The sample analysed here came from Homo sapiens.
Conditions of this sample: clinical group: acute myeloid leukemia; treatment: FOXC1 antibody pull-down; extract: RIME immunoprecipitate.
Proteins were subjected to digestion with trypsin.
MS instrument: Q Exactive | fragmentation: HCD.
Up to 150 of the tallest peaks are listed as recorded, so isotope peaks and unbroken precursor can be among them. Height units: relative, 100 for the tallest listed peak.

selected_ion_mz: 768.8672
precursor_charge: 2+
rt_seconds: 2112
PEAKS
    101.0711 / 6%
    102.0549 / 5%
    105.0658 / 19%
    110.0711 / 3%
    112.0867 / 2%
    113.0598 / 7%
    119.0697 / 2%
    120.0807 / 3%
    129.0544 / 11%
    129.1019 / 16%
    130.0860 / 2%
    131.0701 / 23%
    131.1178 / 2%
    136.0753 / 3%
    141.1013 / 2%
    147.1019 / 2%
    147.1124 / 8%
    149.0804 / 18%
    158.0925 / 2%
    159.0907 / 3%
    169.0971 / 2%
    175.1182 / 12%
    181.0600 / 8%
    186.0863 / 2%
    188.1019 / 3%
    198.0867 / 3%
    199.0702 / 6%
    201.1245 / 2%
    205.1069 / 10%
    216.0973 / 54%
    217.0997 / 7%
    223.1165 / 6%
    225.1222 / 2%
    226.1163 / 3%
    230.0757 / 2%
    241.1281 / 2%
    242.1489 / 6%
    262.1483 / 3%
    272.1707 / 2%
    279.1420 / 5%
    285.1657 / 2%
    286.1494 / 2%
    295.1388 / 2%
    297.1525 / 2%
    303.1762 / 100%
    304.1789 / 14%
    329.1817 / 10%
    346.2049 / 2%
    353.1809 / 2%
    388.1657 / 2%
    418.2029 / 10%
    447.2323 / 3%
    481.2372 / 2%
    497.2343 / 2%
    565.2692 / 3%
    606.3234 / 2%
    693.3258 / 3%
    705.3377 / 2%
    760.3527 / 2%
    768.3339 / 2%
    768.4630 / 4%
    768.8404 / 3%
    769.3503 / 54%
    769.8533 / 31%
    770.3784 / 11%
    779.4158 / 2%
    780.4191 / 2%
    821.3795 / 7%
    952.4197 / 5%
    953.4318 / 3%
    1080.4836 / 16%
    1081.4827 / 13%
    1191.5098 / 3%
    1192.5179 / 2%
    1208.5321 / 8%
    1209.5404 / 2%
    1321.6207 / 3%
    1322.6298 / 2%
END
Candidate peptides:
1. SQLQGAMQQFN[Deamidated]QR: near certain, 99%
Formula: C63H101N21O22S
Backbone bonds with an ion: 10 of 12
Source protein: E3 ubiquitin-protein ligase Itchy homolog (ITCH, Q96J02)
Peak assignments: y2 at 303.1762, b2 at 216.0973, y9 at 1080.4836, y2 M+1 at 304.1789, y9 M+1 at 1081.4827, y1 at 175.1182, b3 at 329.1817, y3 at 418.2029, y10 at 1208.5321, b2 M+1 at 217.0997, y6 at 821.3795, b2-NH3 at 199.0702, immonium Q at 101.0711, int(QL) at 242.1489, y7 at 952.4197, y5 at 693.3258, y11 at 1321.6207, immonium F at 120.0807, y4 at 565.2692, a2 at 188.1019, b2-H2O at 198.0867, y10-NH3 at 1191.5098, y11 M+1 at 1322.6298, parent-NH3++ at 760.3527, y10 M+1 at 1209.5404, y2-NH3 at 286.1494, immonium R-NH3 at 112.0867, b5-NH3 at 497.2343, y10-NH3 M+1 at 1192.5179, y2-H2O at 285.1657, int(MQQ) at 388.1657, y1-NH3 at 158.0925, int(QG) at 186.0863